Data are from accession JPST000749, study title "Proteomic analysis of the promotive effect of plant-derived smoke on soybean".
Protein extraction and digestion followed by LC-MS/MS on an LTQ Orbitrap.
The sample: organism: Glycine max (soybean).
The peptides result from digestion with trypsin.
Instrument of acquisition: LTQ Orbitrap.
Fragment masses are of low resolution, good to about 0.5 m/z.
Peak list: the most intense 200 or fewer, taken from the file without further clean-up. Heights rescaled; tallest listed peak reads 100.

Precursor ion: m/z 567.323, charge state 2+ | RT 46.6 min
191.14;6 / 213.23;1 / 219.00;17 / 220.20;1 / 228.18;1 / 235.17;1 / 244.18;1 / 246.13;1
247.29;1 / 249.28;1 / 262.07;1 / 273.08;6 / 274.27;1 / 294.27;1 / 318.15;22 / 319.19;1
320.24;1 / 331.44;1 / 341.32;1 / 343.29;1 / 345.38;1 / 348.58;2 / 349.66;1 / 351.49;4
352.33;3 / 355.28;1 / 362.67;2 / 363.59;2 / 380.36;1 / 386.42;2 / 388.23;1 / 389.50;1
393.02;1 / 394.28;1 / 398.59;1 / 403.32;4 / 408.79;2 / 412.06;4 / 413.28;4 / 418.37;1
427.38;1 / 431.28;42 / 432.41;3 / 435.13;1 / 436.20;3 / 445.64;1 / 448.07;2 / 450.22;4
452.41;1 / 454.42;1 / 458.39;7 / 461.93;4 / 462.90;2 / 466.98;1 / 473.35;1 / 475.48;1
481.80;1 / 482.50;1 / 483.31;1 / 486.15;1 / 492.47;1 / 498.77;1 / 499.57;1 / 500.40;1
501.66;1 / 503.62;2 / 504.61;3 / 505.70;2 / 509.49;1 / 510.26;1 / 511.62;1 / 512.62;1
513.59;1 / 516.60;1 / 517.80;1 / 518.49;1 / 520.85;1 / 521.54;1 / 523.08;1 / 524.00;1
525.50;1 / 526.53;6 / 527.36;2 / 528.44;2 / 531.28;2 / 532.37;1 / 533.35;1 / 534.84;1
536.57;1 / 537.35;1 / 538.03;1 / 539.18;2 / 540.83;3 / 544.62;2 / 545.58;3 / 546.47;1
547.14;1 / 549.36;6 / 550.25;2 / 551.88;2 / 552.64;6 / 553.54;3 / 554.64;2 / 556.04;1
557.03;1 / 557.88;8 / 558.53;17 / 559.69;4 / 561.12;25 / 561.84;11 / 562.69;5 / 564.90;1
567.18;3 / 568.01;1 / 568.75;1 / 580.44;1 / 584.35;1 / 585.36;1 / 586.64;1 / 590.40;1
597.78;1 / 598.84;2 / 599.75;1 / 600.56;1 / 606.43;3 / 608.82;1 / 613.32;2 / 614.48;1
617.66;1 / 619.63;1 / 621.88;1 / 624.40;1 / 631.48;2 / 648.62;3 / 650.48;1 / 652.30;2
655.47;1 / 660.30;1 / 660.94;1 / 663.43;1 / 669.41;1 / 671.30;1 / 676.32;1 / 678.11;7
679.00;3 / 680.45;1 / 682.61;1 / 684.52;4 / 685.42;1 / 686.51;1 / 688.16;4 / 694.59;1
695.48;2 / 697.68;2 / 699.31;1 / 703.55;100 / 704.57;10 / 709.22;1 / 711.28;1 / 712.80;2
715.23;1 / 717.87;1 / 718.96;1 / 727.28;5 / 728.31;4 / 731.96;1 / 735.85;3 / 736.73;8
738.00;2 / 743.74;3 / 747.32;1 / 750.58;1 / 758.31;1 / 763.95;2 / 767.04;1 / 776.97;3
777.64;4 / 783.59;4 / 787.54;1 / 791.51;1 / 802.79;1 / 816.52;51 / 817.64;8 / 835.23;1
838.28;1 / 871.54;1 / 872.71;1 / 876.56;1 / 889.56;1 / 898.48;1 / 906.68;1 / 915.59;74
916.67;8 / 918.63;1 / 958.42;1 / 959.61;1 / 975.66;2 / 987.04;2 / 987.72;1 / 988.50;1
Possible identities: {"SMVLPGVVGFK": 0.99}
Monoisotopic mass: 1132.6315 Da | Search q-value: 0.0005 | Order not shown by the fragments: S1-M2, G9-K11
Fragment annotation:
- 703.55: y7
- 915.59: y9
- 816.52: y8
- 431.28: b4
- 318.15: b3
- 219.00: b2
- 558.53: prec-H2O 2+
- 704.57: y7 iso1
- 916.67: y9 iso1
- 817.64: y8 iso1
- 191.14: a2
- 549.36: y5
- 783.59: b8
- 413.28: b4-H2O
- 450.22: y4
- 684.52: b7
- 403.32: a4
- 432.41: b4 iso1
- 606.43: y6
- 550.25: y5 iso1
- 685.42: b7 iso1